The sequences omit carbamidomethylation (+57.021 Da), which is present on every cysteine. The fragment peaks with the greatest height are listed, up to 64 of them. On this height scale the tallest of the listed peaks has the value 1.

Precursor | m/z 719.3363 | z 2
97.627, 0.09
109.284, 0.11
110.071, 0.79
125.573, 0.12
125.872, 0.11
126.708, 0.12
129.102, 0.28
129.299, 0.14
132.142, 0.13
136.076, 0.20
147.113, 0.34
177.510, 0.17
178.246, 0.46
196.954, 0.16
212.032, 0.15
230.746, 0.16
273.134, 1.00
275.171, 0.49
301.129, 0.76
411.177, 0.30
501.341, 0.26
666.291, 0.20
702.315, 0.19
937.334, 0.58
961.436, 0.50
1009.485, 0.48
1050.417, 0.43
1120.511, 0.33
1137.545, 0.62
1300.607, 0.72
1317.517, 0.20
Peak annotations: 147.113 (y1), 275.171 (y3), 501.341 (y5), 1009.485 (y9), 1137.545 (y10), 1300.607 (y11), 301.129 (b2), 937.334 (b7), 1050.417 (b8), 129.102 (y1-18), 1120.511 (y10-17), 411.177 (b3-18), 273.134 (a2), 110.071 (imm. H), 136.076 (imm. Y)
Best match: HYQTM(diox)EDLLGAK
P(correct): 80%
Next best: none found
Neutral mass: 1436.658 Da

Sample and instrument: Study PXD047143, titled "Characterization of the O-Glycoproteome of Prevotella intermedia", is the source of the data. The biological material was derived from Prevotella intermedia ATCC 25611 = DSM 20706. For digestion, trypsin was used. Spectrometer: Orbitrap Fusion Lumos.